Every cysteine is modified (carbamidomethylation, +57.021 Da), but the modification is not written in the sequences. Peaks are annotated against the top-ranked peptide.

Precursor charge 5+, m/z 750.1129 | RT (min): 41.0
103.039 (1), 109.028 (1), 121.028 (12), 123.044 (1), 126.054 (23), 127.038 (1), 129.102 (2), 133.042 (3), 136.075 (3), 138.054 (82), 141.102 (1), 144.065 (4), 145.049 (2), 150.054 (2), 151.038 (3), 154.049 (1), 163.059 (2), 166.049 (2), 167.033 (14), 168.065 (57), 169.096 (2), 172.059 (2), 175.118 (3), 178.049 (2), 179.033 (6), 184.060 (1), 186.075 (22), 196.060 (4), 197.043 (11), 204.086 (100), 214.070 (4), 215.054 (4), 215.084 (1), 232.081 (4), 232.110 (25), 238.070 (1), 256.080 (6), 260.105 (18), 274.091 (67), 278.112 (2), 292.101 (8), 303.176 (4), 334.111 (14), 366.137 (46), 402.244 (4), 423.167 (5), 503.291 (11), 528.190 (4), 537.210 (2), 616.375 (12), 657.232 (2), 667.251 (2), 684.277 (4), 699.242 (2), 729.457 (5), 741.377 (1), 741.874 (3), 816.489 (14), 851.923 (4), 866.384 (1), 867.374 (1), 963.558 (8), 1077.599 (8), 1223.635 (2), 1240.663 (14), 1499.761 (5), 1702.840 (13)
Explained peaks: 175.12 = y1 | 303.18 = y2 | 402.24 = y3 | 503.29 = y4 | 616.38 = y5 | 729.46 = y6 | 816.49 = y7 | 963.56 = y8 | 1077.60 = y9 | 1240.66 = y10 | 260.11 = b2 | 423.17 = b3 | 537.21 = b4 | 684.28 = b5 | 1223.64 = y10-NH3 | 667.25 = b5-NH3 | 866.38 = b7-H2O | 133.04 = a1 | 232.11 = a2 | 138.05 = oxonium HexNAc fragment | 144.07 = oxonium HexNAc fragment | 168.07 = oxonium HexNAc-2H2O | 186.08 = oxonium HexNAc-H2O | 204.09 = oxonium HexNAc | 274.09 = oxonium NeuAc-H2O | 292.10 = oxonium NeuAc | 366.14 = oxonium HexHexNAc | 528.19 = oxonium Hex2HexNAc | 657.23 = oxonium HexHexNAcNeuAc | 851.92 = Y1++ | 1499.76 = Y0 | 1702.84 = Y1 | 278.11 = internal YN | 136.08 = imm. Y
Peptide: CVYNFSILTVQR plus an N-glycan near 2246 Da; its composition is open, taking the precursor as the M+1 isotope peak (fairly high)
Measured neutral mass: 3745.528 Da

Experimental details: The sample comes from Equus caballus. Experimental condition: material: pregnant mare serum gonadotropin product; product: company B. Protease: trypsin. Analysis was carried out on Q Exactive.